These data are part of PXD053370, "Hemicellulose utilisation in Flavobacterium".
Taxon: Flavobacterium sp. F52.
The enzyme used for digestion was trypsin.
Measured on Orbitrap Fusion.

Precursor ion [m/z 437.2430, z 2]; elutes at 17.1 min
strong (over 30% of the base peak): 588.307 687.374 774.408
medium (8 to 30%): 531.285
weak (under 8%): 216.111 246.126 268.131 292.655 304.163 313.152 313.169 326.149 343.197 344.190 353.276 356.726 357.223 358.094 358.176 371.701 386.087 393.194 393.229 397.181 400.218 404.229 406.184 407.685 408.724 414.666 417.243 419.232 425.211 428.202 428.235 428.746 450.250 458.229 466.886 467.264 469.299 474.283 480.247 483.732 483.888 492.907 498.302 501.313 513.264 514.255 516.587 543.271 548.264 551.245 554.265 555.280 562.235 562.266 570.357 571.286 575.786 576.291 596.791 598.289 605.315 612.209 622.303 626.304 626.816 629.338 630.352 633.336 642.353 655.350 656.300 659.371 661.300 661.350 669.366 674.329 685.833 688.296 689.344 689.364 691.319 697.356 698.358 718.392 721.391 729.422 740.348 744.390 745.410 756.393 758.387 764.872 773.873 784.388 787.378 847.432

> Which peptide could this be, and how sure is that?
{"VSVGNIER": 0.99}

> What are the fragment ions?
304.163 = y2; 343.197 = b4; 344.190 = y6²⁺; 400.218 = y3-NH3; 417.243 = y3; 428.235 = parent-H2O²⁺; 514.255 = y4-NH3; 531.285 = y4; 571.286 = y5-NH3; 588.307 = y5; 669.366 = y6-H2O; 687.374 = y6; 756.393 = y7-H2O; 774.408 = y7